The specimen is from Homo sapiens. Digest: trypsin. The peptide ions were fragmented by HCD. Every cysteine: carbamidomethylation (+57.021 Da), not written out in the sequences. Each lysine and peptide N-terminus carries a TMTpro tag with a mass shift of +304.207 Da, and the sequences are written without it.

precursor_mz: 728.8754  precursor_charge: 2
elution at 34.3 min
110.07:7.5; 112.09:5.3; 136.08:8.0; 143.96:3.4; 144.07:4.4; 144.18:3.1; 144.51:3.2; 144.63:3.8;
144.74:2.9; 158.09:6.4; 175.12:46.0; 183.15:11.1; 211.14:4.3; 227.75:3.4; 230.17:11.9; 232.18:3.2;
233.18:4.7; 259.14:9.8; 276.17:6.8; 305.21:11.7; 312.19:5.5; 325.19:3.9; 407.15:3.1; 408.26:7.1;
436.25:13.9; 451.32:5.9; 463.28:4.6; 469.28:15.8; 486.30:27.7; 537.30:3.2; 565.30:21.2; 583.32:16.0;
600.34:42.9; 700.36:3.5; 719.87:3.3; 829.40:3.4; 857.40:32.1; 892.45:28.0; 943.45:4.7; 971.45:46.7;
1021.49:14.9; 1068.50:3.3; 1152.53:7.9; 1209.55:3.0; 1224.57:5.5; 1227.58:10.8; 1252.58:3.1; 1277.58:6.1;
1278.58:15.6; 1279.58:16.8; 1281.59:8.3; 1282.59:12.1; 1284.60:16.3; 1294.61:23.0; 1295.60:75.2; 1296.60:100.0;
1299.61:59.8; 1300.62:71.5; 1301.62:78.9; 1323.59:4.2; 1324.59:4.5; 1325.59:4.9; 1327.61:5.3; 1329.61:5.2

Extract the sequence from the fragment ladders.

In neutral form, the 2+ precursor at m/z 728.8754 has a mass of 1455.736 Da.

y fragments, read from the C-terminus, starting with one water and one proton (19.018):
y1 175.12: +156.10 = R
y2 276.17: +101.05 = T
y4 486.30: +210.13 = a gap that could be L/I + P
y5 600.34: +114.04 = N
y7 892.45: +292.11 = a gap that could be E + Y
y8 1021.49: +129.04 = E
Step from the last y ion to MH+: 435.25 = M with the terminal +304.21

b fragments, read from the N-terminus, starting with one proton (1.007):
b1 436.25: +435.24 = M with the terminal +304.21
b2 565.30: +129.05 = E
b4 857.40: +292.10 = a gap that could be E + Y
b5 971.45: +114.05 = N
b6 1068.50: +97.05 = P
Step from the final b ion to the whole peptide (MH+ - H2O): 370.23 = a stretch of undetermined residues

Given the precursor mass, the b ion at 1068.50 and the y ion at 276.17 break bonds that are 113.08 apart: L/I

From these steps alone: ME[292.10 Da]NPLTR. Each L may be isoleucine.

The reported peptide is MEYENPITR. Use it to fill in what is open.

292.10 = YE (calculated 292.106)
Total: 1455.735 Da calculated, 1455.736 Da from the precursor.

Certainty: 0.99
Ions assigned: R-NH3 immonium = 112.09, Y immonium = 136.08, y1-NH3 = 158.09, y1 = 175.12, y2-NH3 = 259.14, y2 = 276.17, whole tag = 305.21, internal-PIT = 312.19, internal-NPI = 325.19, internal-YEN = 407.15, a1 = 408.26, b1 = 436.25, y4-NH3 = 469.28, y4 = 486.30, a2 = 537.30, b2 = 565.30, y5-NH3 = 583.32, y5 = 600.34, a3 = 700.36, prec-H2O++ = 719.87, a4 = 829.40, b4 = 857.40, y7 = 892.45, a5 = 943.45, b5 = 971.45, y8 = 1021.49, b6 = 1068.50